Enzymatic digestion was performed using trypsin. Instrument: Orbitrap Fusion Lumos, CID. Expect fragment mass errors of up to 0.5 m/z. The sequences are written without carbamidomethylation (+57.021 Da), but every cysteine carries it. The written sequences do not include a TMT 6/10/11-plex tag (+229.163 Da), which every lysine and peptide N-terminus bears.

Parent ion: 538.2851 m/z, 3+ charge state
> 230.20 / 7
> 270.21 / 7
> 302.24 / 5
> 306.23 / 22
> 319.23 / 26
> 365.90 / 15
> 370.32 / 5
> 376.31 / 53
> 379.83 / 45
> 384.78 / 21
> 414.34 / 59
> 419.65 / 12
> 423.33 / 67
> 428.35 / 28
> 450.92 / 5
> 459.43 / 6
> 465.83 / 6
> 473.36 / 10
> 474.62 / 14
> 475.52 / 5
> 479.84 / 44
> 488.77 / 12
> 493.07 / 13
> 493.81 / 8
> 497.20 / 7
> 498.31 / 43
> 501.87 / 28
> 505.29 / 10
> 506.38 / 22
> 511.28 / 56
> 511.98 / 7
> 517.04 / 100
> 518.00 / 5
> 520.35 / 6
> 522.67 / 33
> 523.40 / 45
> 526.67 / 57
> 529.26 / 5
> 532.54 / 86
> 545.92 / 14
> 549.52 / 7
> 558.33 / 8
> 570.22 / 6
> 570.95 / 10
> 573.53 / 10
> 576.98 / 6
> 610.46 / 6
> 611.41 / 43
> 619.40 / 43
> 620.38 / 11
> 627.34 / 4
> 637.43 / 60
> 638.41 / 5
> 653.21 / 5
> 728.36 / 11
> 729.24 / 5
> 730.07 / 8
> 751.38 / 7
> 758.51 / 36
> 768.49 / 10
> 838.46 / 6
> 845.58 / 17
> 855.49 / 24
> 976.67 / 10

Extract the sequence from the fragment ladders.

With m/z 538.2851 and charge 3+, the precursor has a neutral mass of 1611.833 Da.

y series read C-terminus first; origin at water plus a proton (19.018):
y1 376.31: +357.29 = K(+229.16)
y2 523.40: +147.09 = possibly F, or M(+15.99)
y3 637.43: +114.03 = N
y4 768.49: +131.06 = M
y5 855.49: +87.00 = S
From the end of the y ladder to the whole peptide (MH+): 757.35 = residues not identified by this step

b ions, from the N-terminus, starting at a proton (1.007):
b2 498.31: +497.30 = a mass that would fit H + M, after taking off the terminal +229.16
b3 611.41: +113.10 = L/I
b4 758.51: +147.10 = F
b5 845.58: +87.07 = S
b6 976.67: +131.09 = M
From the end of the b ladder to the whole peptide (MH+, less water): 618.16 = residues not identified by this step

These steps get as far as [gap 497.30]LFSMN[gap 147.09]K, leaving the gaps open. L stands for leucine or isoleucine, which have the same mass.

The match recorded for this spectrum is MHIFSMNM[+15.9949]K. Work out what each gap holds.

497.30 = [+229.1629]-MH (calculated 497.262)
147.09 = M[+15.9949] (calculated 147.035)
The peptide's calculated mass is 1611.834 Da.

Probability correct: 0.99
Fragment annotation: p-H2O^3+ at 532.54, b5^2+ at 423.33, y3 at 637.43, b5-H2O^2+ at 414.34, y1 at 376.31, y2 at 523.40, b4^2+ at 379.83, b6-H2O^2+ at 479.84, b2 at 498.31, b8^2+ or y3-H2O at 619.40, b3 at 611.41, b4 at 758.51, y5^2+ at 428.35, y6^2+ at 501.87, y3^2+ at 319.23, y5 at 855.49, y2-NH3 at 506.38, b3^2+ at 306.23, y4^2+ at 384.78, b5 at 845.58, b7^2+ at 545.92, b6^2+ at 488.77, y2-H2O at 505.29, y4 at 768.49, b6 at 976.67, y7^2+ at 558.33, y5-NH3 at 838.46, b8-H2O^2+ at 610.46, y3 M+1 at 638.41